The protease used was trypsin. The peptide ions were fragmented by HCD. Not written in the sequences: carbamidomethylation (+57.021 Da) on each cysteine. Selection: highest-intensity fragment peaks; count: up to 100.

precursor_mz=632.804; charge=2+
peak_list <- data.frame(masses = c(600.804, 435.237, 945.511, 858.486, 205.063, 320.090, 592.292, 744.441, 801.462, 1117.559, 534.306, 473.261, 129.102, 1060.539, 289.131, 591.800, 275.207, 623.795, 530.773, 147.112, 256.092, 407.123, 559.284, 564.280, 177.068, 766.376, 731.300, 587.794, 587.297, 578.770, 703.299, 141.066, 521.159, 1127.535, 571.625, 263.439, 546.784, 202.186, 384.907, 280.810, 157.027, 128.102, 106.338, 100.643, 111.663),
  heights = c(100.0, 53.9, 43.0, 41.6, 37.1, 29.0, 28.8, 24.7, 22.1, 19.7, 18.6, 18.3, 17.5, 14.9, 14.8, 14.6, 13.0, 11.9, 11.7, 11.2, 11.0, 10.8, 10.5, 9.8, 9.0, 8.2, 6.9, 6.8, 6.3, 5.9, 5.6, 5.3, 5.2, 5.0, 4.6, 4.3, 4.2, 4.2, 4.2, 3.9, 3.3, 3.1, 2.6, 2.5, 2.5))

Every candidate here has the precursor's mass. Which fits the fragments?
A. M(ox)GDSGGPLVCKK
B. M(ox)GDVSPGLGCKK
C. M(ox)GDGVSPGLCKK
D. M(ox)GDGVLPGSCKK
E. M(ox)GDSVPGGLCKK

Select A (M(ox)GDSGGPLVCKK).

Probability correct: 99%
Peak annotations:
129.102 y1-H2O
141.066 b2-CH4SO
147.112 y1
177.068 a2
205.063 b2
256.092 b3-CH4SO
275.207 y2
289.131 int. CK
320.090 b3
407.123 b4
435.237 y3
473.261 y9++
521.159 b6
530.773 y10++
534.306 y4
559.284 y11++
600.804 parent-CH4SO++
623.795 parent-H2O++
731.300 b8
744.441 y6
801.462 y7
858.486 y8
945.511 y9
1060.539 y10
1117.559 y11